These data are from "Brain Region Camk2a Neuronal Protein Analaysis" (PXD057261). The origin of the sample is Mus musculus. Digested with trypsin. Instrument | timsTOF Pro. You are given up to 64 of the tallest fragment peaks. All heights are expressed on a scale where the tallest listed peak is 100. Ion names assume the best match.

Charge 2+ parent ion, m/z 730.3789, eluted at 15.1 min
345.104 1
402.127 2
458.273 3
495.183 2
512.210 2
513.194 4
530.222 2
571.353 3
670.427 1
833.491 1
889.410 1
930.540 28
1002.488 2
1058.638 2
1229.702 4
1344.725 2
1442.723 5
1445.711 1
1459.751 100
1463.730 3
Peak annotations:
458.273  y4
571.353  y5
670.427  y6
833.491  y7
930.540  y8
1058.638  y9
1229.702  y11
1344.725  y12
345.104  b3
402.127  b4
530.222  b5
889.410  b8
1002.488  b9
512.210  b5-H2O
513.194  b5-NH3
1459.751  parent
Candidate: DDNGKPYVLPSVR - very strong
Modifications: none
Elemental formula: C64H102N18O21
Mass error: -2.4 ppm
Matched intensity: 94%
Bond coverage: 9 of 12
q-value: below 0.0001
Source protein: Aspartate aminotransferase, mitochondrial (Got2, P05202)
Protein positions: 69-81
Organism: Mus musculus